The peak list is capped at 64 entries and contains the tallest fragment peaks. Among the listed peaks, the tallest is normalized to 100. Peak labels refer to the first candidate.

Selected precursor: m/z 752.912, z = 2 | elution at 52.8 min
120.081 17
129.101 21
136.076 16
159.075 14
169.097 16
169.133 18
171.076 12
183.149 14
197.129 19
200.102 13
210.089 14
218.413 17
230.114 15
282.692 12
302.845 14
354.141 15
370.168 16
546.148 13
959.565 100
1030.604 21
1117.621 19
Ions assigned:
m/z 959.565: y9
m/z 1030.604: y10
m/z 1117.621: y11
m/z 197.129: int(PV)
m/z 169.133: int(PV-CO)
m/z 120.081: imm F
m/z 169.097: int(AP)
m/z 370.168: b5-H2O
m/z 230.114: b3
m/z 159.075: int(GT)
Interpretation: AGTSASAPVFAAIVSR (confidence 90%)
Modifications: none | Molecular formula: C66H109N19O21 | Explained intensity: 61% | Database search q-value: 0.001 | Neutral mass: 1503.809 Da | Peptide ends: one end was not made by the enzyme | Order taken from the database: A1-T3, S4-A5, P8-R16

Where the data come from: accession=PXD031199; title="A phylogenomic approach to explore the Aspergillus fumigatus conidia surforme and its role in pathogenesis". Recorded for this sample: material: conidial surface peptides (trypsin shaving); medium: potato dextrose agar. Protease for the digest: trypsin. The peptides were measured on Q Exactive HF.